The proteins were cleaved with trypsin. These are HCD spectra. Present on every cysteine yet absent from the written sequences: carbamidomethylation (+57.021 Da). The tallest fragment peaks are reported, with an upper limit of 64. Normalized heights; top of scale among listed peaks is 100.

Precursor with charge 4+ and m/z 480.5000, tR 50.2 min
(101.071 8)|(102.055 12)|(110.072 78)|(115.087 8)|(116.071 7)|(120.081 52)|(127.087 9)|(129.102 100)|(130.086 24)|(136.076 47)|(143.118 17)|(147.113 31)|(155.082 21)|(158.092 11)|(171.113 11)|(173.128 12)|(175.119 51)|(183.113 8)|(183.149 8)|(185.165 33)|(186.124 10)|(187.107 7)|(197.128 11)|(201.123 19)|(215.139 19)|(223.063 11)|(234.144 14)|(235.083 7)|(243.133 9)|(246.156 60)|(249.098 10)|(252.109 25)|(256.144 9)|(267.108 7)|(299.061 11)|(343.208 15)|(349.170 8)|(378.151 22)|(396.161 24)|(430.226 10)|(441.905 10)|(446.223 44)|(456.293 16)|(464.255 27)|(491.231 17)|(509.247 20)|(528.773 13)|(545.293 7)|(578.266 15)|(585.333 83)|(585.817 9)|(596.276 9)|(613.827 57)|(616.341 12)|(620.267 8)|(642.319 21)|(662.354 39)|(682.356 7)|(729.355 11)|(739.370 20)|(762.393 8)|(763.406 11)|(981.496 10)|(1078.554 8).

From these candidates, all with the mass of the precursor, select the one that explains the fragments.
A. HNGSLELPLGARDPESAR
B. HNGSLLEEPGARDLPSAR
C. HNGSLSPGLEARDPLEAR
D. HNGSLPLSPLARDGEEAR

Selected: C, HNGSLSPGLEARDPLEAR. In terms of matched b and y ions, the counts are 6 for A, 5 for B, 12 for C and 5 for D.

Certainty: 99%
Assignments: 585.33 is y5+ | 110.07 is immonium H | 246.16 is y2+ | 613.83 is y11++ | 175.12 is y1+ | 662.35 is y12++ | 464.26 is y8++ | 252.11 is b2+ | 396.16 is b4+ | 378.15 is b4-H2O+ | 155.08 is int PG | 509.25 is b5+ | 215.14 is int LE-CO | 201.12 is int SL | 143.12 is int GL-CO | 491.23 is b5-H2O+ | 578.27 is b6-H2O+ | 528.77 is y9++ | 102.06 is immonium E | 173.13 is int SL-CO | 158.09 is y1-NH3+ | 171.11 is int GL | 441.91 is y12+++ | 596.28 is b6+ | 127.09 is int PG-CO | 243.13 is int LE | 183.11 is int SL-H2O | 682.36 is y6-H2O+ | 235.08 is b2-NH3+